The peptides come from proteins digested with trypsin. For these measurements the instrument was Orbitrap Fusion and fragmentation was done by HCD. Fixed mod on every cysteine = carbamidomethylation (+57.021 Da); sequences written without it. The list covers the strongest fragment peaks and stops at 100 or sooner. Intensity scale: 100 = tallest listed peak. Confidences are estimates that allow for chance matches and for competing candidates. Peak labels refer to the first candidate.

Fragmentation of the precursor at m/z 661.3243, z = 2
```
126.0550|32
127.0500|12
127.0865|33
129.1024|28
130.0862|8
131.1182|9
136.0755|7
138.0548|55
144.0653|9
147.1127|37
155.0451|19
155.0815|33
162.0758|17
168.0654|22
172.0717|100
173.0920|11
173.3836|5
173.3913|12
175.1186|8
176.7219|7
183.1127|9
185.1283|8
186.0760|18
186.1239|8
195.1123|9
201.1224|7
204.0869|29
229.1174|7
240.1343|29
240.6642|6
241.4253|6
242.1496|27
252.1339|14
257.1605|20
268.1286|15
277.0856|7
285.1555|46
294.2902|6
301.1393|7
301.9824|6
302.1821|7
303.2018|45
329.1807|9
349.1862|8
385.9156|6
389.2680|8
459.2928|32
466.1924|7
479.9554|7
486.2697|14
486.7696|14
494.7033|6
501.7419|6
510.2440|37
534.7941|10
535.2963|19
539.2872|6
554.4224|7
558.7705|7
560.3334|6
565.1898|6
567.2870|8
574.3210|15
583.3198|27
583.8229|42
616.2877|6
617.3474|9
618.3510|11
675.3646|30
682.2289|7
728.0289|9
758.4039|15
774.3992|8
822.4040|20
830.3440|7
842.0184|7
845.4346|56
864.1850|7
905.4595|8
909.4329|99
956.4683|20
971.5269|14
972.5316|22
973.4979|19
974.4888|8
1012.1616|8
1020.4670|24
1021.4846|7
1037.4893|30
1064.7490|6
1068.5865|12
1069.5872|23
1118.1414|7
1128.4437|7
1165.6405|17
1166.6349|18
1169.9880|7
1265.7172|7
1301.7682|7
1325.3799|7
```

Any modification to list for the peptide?
Yes, modified as follows: oxidation on M6.

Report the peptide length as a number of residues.
A total of 13 residues.

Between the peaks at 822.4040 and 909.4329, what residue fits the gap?
Delta = 87.0289; match: serine (S) (residue mass 87.0320).

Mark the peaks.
{"y1-H2O": 129.10, "y1-NH3": 130.09, "y1": 147.11, "b2-NH3": 155.05, "b2": 172.07, "a3": 257.16, "b3-NH3": 268.13, "b3": 285.16, "y3": 303.20, "y7-H2O^2": 329.18, "y5": 459.29, "y10-H2O^2": 510.24, "y6": 574.32, "y7": 675.36, "y8-CH4SO": 758.40, "y8": 822.40, "y9-CH4SO": 845.43, "y9": 909.43, "y10-CH4SO": 973.50, "y10-NH3": 1020.47, "y10": 1037.49}

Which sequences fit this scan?
GNIQSM[Oxidation]TDGVGVK
Probability correct: 0.99

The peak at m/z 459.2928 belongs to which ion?
The ion y5 gives the peak at m/z 459.2928; it corresponds to the last 5 residues (GVGVK), charge 1+.